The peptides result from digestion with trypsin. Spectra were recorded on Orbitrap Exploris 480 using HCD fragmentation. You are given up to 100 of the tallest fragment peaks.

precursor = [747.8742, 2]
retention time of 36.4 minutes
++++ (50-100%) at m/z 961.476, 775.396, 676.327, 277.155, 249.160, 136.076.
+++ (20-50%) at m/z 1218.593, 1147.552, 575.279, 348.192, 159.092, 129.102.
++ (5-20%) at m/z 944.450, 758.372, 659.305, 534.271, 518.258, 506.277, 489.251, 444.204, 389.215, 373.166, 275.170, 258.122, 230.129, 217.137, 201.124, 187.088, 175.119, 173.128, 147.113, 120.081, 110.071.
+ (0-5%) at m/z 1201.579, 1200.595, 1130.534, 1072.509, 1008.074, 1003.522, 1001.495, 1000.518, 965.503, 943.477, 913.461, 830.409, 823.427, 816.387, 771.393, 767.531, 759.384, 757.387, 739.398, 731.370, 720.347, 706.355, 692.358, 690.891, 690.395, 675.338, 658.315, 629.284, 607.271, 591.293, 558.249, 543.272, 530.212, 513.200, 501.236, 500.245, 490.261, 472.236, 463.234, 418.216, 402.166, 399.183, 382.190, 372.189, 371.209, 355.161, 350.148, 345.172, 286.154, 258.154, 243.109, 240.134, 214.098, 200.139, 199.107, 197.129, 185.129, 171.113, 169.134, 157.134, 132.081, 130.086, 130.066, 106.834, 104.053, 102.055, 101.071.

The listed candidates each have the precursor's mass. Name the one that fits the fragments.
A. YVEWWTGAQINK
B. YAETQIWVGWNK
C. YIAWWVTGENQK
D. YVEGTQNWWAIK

YIAWWVTGENQK, choice C. The counts of b and y ions that match are 1 for A, 1 for B, 14 for C and 1 for D.

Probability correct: 99%
Labelled peaks:
mz,ion
249.16,a2
961.48,y8
775.40,y7
676.33,y6
277.16,b2
136.08,Imm-Y
348.19,b3
1218.59,y10
159.09,Imm-W
575.28,y5
1147.55,y9
129.10,y1-18
389.22,y3
258.12,internal-AW
444.20,internal-AWW
506.28,a4
230.13,internal-AW-28
534.27,b4
275.17,y2
659.31,y6-17
373.17,internal-WW
944.45,y8-17
518.26,y4
758.37,y7-17
147.11,y1
173.13,internal-VT-28
201.12,internal-VT
101.07,Imm-Q
543.27,internal-AWWV
720.35,b5
372.19,y3-17
692.36,a5
757.39,y7-18
371.21,internal-IAW
345.17,internal-WW-28
102.06,Imm-E
658.32,y6-18
558.25,y5-17
243.11,internal-NQ
1130.53,y9-17
500.25,y4-18
472.24,y8-18^2+
501.24,y4-17
130.09,y1-17
185.13,internal-IA
157.13,internal-IA-28
286.15,internal-WV